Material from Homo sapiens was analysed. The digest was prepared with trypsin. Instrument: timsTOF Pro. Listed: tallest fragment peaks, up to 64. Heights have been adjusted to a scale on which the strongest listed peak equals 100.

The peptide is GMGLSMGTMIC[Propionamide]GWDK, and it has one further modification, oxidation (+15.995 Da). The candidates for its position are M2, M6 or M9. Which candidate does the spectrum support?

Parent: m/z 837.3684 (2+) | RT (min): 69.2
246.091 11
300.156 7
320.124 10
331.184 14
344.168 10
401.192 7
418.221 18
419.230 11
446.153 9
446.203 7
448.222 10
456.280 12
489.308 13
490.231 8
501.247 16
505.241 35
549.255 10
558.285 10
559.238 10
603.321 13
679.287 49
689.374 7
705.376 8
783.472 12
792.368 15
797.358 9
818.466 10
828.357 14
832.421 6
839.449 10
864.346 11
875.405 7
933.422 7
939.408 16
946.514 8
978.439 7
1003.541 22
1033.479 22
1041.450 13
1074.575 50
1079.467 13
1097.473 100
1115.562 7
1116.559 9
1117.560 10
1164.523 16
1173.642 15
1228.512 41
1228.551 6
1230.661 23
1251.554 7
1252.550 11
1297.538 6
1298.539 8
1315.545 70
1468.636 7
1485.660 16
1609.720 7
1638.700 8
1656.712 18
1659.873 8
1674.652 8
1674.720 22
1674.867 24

What is seen for y7 at 939.408 and y9 at 1097.473 fits M9 and does not fit M6. y9 at 1097.473, y10 at 1228.512 and y11 at 1315.545 can be explained by M9 but not by M2. The modification is on M9: GMGLSMGTM[Oxidation]IC[Propionamide]GWDK.

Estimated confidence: 0.99
Peak annotations: b3 = 246.09, b5 = 446.20, y3 = 448.22, y4 = 505.24, b6-H2O = 559.24, y5 = 679.29, y6 = 792.37, prec-H2O^2 = 828.36, b9-H2O = 864.35, y7-CH4SO = 875.41, y7 = 939.41, y9-CH4SO = 1033.48, y9-H2O = 1079.47, y9 = 1097.47, y10-CH4SO = 1164.52, y10 = 1228.51, y11-CH4SO = 1251.55, y11-CH4SO iso1 = 1252.55, y11-H2O = 1297.54, y11-NH3 = 1298.54, y11 = 1315.55, y13-NH3 = 1468.64, y13 = 1485.66